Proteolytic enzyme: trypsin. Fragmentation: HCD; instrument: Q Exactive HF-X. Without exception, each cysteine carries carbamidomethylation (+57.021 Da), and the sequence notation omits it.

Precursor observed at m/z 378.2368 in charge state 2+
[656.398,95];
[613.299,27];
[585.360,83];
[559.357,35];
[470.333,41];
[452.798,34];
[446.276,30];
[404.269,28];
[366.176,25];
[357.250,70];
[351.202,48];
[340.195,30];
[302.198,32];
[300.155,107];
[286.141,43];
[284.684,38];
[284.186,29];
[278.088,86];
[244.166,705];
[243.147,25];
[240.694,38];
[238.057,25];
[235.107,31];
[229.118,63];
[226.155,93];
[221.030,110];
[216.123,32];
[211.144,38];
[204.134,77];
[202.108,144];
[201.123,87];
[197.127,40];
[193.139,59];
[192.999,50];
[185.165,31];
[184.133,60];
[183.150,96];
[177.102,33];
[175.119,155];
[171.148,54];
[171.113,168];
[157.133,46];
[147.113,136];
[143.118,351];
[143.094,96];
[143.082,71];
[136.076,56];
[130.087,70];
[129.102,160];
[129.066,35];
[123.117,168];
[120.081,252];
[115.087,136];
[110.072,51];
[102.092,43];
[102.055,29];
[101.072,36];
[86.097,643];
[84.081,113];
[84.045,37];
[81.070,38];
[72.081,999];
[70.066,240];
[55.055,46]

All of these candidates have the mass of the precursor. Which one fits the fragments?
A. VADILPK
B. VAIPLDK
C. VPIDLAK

Result: A, VADILPK. Tally of matched b and y ions: 8 for A, 4 for B and 3 for C.

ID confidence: 0.99
Matched peaks: immonium P 70.066; immonium V 72.081; immonium K-NH3 84.081; immonium L/I 86.097; y(1)-H2O 129.102; y(1)-NH3 130.087; a(2) 143.118; y(1) 147.113; b(2) 171.113; internal LP-CO 183.150; internal DI-CO 201.123; internal LP 211.144; y(2)-H2O 226.155; internal DI 229.118; y(2) 244.166; b(3) 286.141; internal ADI 300.155; y(3) 357.250; y(4) 470.333; y(5) 585.360; y(6) 656.398